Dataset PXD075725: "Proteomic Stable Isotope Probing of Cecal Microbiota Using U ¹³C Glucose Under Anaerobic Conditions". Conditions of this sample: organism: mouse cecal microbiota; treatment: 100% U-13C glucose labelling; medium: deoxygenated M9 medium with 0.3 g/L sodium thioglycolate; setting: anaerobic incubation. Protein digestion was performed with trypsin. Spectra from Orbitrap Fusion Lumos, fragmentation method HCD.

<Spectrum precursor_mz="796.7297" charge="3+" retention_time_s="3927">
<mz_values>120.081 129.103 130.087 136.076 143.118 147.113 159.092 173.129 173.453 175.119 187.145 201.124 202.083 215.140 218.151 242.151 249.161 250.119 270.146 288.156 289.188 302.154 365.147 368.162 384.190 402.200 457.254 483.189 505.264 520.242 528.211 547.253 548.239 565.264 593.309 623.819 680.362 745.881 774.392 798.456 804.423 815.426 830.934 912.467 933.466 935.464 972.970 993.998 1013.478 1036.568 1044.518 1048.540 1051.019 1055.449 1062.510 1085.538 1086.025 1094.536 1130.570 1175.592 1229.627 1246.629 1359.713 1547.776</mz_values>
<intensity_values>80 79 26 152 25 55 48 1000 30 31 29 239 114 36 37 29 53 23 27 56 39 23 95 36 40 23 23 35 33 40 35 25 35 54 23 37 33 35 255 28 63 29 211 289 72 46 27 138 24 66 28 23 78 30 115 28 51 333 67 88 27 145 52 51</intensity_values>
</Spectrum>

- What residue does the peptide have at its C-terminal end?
  Lysine, symbol K.

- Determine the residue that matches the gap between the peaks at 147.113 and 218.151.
  The match is alanine (A): gap 71.038, residue mass 71.037.

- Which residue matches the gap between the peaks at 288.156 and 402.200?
  The residue matching the gap of 114.044 is asparagine (N), residue mass 114.043.

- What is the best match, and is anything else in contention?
  1. SISNYYLGMIALEEGNKSEAAK (0.99)

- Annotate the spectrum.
  173.129 [a(2)], 1094.536 [y(20)++], 912.467 [y(17)++], 774.392 [y(15)++], 201.124 [b(2)], 830.934 [y(16)++], 136.076 [immonium Y], 1246.629 [y(12)], 993.998 [y(18)++], 1062.510 [y(10)], 202.083 [internal-SN], 365.147 [internal-SNY], 1175.592 [y(11)], 129.103 [y(1)-H2O], 1051.019 [y(19)++], 933.466 [y(9)], 804.423 [y(8)], 288.156 [b(3)], 147.113 [y(1)], 565.264 [b(5)], 1359.713 [y(13)], 1547.776 [y(15)], 1086.025 [b(20)++], 384.190 [b(4)-H2O], 289.188 [y(3)], 218.151 [y(2)], 623.819 [y(12)++], 548.239 [b(5)-NH3], 745.881 [y(14)++], 528.211 [internal-SNYY], 680.362 [y(13)++], 505.264 [y(5)], 1085.538 [y(20)-H2O++], 270.146 [b(3)-H2O], 130.087 [y(1)-NH3], 547.253 [b(5)-H2O], 402.200 [b(4)], 302.154 [internal-LGM]

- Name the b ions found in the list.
  b2, b3, b4, b5 and b20.

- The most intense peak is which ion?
  The identity of the m/z 173.129 peak is a(2): the first 2 residues (SI), charge 1+, minus CO.

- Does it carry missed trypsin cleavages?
  n = 1; after K17.